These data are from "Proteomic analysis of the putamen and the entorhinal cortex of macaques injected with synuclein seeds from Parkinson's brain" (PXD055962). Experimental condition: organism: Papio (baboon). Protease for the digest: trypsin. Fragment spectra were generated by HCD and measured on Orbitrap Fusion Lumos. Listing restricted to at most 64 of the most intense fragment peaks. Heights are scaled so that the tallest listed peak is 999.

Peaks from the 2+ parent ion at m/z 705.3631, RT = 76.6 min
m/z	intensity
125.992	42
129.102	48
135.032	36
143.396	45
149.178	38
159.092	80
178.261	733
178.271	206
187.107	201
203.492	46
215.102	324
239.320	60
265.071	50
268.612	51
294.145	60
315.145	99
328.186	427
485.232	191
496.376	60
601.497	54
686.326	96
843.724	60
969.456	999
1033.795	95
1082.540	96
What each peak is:
* 159.092 = imm(W)
* 187.107 = a2
* 215.102 = b2
* 328.186 = b3
* 485.232 = y7 2+
* 686.326 = y5
* 969.456 = y7
* 1082.540 = y8
Proposed peptides:
* DVLLPWYNAYR - strong, 90%
Mods: none
Elemental formula: C68H96N16O17
Theoretical neutral mass: 1408.7139 Da
Backbone bonds with an ion: 4 of 10
Measured neutral mass: 1408.712 Da
Residues whose order the peaks leave open: D1-V2, P5-W6, Y7-R11